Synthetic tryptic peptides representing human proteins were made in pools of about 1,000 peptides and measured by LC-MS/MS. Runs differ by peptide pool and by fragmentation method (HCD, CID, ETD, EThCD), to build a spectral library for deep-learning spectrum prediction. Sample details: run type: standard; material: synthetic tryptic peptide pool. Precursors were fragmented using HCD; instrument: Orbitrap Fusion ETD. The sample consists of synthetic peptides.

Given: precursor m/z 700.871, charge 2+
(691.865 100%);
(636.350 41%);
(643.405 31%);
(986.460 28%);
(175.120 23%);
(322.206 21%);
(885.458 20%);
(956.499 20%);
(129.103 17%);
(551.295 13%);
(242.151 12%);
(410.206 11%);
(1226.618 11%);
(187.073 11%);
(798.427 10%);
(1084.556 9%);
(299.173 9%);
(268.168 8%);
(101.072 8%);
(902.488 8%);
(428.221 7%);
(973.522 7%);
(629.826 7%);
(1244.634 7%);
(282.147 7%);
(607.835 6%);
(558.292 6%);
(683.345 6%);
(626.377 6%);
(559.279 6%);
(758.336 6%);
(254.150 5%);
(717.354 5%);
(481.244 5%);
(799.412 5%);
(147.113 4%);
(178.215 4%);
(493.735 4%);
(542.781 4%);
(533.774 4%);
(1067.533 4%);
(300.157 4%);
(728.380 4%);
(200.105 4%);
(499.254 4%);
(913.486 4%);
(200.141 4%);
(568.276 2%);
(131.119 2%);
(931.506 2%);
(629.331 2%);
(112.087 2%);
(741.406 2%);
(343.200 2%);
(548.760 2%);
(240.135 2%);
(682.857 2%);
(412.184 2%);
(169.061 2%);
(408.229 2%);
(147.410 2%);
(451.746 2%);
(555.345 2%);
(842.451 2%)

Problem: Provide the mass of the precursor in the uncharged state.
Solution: That works out to 1399.727 Da: (m/z − 1.00728) × 2.

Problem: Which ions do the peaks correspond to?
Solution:
175.120: y1 +R
643.405: y5
408.229: y7²⁺ +GD
902.488: y8 +S
451.746: y8²⁺
973.522: y9 +A
551.295: y10²⁺ +Q
607.835: y11²⁺ +L
636.350: y12²⁺ +G
187.073: b2 +EG
300.157: b3 +L
428.221: b4 +Q
499.254: b5 +A
758.336: b8 +SGD
1226.618: b12
555.345: y4-NH3
626.377: y5-NH3
741.406: y6-NH3
798.427: y7-NH3
885.458: y8-NH3
956.499: y9-NH3
1084.556: y10-NH3
542.781: y10-NH3²⁺
169.061: b2-H2O
282.147: b3-H2O
410.206: b4-H2O
481.244: b5-H2O
568.276: b6-H2O
691.865: parent-H2O²⁺
200.105: int. QA
242.151: int. LQ
299.173: int. GLQ
101.072: imm. Q
112.087: imm. R-NH3

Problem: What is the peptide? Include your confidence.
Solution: EGLQASGDAQLRR - firm

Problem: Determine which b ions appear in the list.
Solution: b2, b3, b4, b5, b8 and b12.

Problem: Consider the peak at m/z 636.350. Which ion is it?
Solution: The annotation at m/z 636.350 is y12²⁺, which stands for the last 12 residues (GLQASGDAQLRR), charge 2+.

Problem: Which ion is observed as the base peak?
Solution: The ion at m/z 691.865 is parent-H2O²⁺, corresponding to the whole peptide after loss of water.